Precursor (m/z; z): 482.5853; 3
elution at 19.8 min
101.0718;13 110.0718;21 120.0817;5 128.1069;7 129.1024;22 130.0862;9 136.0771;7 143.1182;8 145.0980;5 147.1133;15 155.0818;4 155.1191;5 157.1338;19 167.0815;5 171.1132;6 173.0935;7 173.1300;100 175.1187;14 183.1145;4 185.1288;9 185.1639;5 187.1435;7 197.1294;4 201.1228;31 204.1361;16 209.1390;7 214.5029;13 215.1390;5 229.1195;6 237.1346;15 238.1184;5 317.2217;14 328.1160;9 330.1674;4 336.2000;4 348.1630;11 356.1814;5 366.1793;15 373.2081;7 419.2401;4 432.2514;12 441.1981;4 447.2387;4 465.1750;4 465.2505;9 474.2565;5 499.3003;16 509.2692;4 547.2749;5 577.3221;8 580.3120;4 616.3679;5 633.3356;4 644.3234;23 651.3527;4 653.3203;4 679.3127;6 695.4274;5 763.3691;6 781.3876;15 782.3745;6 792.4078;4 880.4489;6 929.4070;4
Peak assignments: y_1 at 147.1133, y_2 at 204.1361, y_3 at 317.2217, y_4 at 432.2514, y_5 at 547.2749, y_6 at 644.3234, y_7 at 781.3876, y_8 at 880.4489, y_9^2+ at 509.2692, b_2 at 201.1228, b_3 at 330.1674, y_1-H2O at 129.1024, y_1-NH3 at 130.0862, y_7-H2O at 763.3691, b_2-H2O at 183.1145, a_2 at 173.1300, LG-CO internal at 143.1182, LG internal at 171.1132, VH-CO internal at 209.1390, VE internal at 229.1195, VH internal at 237.1346, PDD internal at 328.1160, EVH internal at 366.1793, PDDL internal at 441.1981, HPDD internal at 465.1750, VEVH internal at 465.2505, imm H at 110.0718
Candidates:
1. TVEVHVHPDDLGK	near certain
Mods: none
Formula: C63H100N18O21
Calculated mass: 1444.7310 Da
Precursor mass error: +2.1 ppm
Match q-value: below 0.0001
Protein match: RNA-binding protein KhpA (khpA, P9WFM7)
Protein positions: 35-47
Species: Mycobacterium tuberculosis
Residues whose order the peaks leave open: T1-V2

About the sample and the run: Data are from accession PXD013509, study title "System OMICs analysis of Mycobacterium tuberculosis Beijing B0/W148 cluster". organism=Mycobacterium tuberculosis. Experimental condition: material: cells; medium: Middlebrook 7H9 with OADC; extract: whole-cell lysate, in-gel trypsin digest. Proteins were subjected to digestion with trypsin. The instrument in this experiment was Q Exactive.